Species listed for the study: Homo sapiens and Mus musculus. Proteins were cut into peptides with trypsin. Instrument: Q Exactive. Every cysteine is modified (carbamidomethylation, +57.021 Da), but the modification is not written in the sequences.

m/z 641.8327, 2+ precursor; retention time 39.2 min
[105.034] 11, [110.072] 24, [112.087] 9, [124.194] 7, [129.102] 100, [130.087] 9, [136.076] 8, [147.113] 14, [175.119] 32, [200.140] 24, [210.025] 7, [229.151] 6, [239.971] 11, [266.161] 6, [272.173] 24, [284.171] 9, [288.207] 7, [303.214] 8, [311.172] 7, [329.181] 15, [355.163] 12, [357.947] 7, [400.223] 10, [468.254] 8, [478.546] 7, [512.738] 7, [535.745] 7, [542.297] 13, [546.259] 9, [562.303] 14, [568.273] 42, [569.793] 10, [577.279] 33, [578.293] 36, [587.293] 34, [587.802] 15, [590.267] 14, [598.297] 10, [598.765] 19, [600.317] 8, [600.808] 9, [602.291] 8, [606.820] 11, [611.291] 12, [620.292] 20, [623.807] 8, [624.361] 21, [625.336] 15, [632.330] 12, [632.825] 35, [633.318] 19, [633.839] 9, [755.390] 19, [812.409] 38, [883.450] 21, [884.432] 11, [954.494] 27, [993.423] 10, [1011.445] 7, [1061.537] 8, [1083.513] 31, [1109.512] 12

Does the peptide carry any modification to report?
No, none to report.

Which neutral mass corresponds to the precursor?
1281.651 Da, where the mass equals 2 times (m/z − 1.00728).

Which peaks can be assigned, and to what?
{"R-NH3 immonium": 112.09, "y1": 175.12, "b2": 200.14, "b3-H2O": 311.17, "b3": 329.18, "b4": 400.22, "b12-NH3++": 546.26, "y5": 587.29, "b7": 625.34, "precursor-H2O++": 632.83, "precursor-NH3++": 633.32, "y7": 755.39, "y8": 812.41, "y9": 883.45, "y10": 954.49, "y11": 1083.51}

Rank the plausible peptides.
AKEAAGPAPSPMR
ID confidence: confident
Next best: none

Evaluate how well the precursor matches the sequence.
Referenced to the computed m/z of 641.8323, the error is +0.7 ppm.